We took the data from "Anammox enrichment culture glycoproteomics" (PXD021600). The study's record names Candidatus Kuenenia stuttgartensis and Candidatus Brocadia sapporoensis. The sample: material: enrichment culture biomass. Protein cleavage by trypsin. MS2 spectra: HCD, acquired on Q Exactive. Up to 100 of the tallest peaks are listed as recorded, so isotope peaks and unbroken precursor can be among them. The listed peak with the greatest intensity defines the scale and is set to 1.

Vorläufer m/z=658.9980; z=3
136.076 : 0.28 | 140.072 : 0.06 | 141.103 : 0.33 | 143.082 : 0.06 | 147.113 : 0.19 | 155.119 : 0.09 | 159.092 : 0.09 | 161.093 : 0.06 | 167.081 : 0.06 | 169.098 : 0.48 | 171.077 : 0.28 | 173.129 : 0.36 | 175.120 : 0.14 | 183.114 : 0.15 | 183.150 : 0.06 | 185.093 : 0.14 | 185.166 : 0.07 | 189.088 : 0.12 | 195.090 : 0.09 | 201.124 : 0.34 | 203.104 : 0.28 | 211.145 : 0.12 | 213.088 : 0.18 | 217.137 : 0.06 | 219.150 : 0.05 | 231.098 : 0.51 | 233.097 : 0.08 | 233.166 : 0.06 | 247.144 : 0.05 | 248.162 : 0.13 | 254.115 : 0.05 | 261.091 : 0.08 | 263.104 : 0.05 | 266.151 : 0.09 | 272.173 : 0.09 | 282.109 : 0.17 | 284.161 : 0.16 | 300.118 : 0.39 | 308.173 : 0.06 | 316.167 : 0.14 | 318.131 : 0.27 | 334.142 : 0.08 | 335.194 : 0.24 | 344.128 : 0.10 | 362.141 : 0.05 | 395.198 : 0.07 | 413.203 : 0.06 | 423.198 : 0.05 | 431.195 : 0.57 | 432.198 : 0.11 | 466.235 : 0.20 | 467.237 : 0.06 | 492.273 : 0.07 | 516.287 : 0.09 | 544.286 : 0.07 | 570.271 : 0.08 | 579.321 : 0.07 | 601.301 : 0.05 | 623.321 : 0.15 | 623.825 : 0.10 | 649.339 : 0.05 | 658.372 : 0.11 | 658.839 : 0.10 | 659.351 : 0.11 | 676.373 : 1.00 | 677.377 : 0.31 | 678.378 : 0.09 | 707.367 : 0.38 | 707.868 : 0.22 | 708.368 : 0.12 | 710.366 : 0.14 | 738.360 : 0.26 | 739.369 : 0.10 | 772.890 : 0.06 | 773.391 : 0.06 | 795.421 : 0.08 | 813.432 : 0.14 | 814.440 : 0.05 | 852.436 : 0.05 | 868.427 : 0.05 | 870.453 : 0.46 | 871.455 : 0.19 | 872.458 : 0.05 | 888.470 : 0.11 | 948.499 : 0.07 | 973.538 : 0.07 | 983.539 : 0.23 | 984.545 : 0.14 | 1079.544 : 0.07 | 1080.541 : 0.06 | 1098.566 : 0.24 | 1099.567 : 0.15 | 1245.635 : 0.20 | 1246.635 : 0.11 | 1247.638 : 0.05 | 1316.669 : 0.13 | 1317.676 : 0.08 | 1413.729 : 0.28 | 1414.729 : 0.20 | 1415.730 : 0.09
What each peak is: 147.113 y1, 248.162 y2, 335.194 y3, 466.235 y4, 579.321 y5, 676.373 y6, 813.432 y7, 870.453 y8, 983.539 y9, 492.273 y9^2, 1098.566 y10, 1245.635 y11, 623.321 y11^2, 1316.669 y12, 1413.729 y13, 707.367 y13^2, 772.890 y14^2, 201.124 b2, 795.421 y7-H2O, 852.436 y8-H2O, 183.114 b2-H2O, 284.161 b3-H2O, 413.203 b4-H2O, 173.129 a2, 141.103 internal PA-CO, 161.093 internal ST-CO, 169.098 internal PA, 171.077 internal ST-H2O, 183.150 internal PL-CO, 189.088 internal ST, 195.090 internal GH, 203.104 internal TE-CO, 211.145 internal PL, 213.088 internal TE-H2O, 231.098 internal TE, 233.097 internal EM-CO, 261.091 internal EM, 263.104 internal FD, 300.118 internal STE-H2O, 308.173 internal IGH, 316.167 internal PAF, 318.131 internal STE, 334.142 internal AFD, 344.128 internal TEM-H2O, 362.141 internal TEM, 423.198 internal DIGH, 431.195 internal PAFD, 601.301 internal PAFDIG, 432.198 internal PAFD iso1, 467.237 y4 iso1, 623.825 y11^2 iso1, 677.377 y6 iso1, 678.378 y6 iso2, 707.868 y13^2 iso1, 708.368 y13^2 iso2, 773.391 y14^2 iso1, 814.440 y7 iso1, 871.455 y8 iso1, 872.458 y8 iso2, 984.545 y9 iso1, 1099.567 y10 iso1, 1246.635 y11 iso1, 1247.638 y11 iso2, 1317.676 y12 iso1, 1414.729 y13 iso1, 1415.730 y13 iso2
Hits:
1. ISTEMPAFDIGHPLMSTK (99%)
Modified residues: none; Chemical formula: C87H139N21O27S2; Monoisotopic mass: 1973.9591 Da; Precursor mass error: +6.6 ppm; Matched intensity: 79%; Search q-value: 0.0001; Protein: Putative K(+)-stimulated pyrophosphate-energized sodium pump (ppa, Q1PZR6); Taxon: Kuenenia stuttgartiensis; Order not shown by the fragments: I1-S2, T3-E4